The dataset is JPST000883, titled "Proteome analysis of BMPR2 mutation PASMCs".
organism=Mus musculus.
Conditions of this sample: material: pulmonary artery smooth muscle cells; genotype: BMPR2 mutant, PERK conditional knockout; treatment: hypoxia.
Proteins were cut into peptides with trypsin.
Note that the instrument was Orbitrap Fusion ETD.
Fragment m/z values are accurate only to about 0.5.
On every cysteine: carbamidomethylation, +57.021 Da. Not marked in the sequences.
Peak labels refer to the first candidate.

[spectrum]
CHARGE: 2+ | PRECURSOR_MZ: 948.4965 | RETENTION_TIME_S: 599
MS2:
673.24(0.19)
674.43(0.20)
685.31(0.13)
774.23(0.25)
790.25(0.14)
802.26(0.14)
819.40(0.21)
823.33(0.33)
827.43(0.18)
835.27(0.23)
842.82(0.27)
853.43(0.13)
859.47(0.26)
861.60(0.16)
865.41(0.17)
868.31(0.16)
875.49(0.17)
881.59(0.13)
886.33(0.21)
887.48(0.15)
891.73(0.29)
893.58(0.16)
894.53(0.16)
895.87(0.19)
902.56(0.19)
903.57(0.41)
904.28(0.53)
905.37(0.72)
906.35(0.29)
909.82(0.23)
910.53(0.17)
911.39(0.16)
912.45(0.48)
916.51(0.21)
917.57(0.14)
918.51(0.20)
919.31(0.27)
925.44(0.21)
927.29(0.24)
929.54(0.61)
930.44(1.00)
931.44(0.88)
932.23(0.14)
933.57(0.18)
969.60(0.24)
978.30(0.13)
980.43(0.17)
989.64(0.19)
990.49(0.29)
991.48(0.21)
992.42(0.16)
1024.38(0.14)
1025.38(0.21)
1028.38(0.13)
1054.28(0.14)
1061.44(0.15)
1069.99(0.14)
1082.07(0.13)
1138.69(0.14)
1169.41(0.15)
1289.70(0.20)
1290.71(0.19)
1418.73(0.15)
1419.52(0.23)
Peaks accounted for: 1024.38 = y8, 1289.70 = y10, 1418.73 = y11, 823.33 = y13++, 1138.69 = b9, 1290.71 = y10 M+1
Rank 1: LHVKEHQHEEIQNVR, 0.90
Modified residues: none; Molecular formula: C81H130N28O25; Calculated mass: 1894.9762 Da; Precursor error: +1.2 ppm; Explained intensity: 7%; Backbone bonds with an ion: 5 of 14; Precursor neutral mass: 1894.978 Da; Order not shown by the fragments: L1-H2, V3-K4, H6-Q7, H8-E9, E10-R15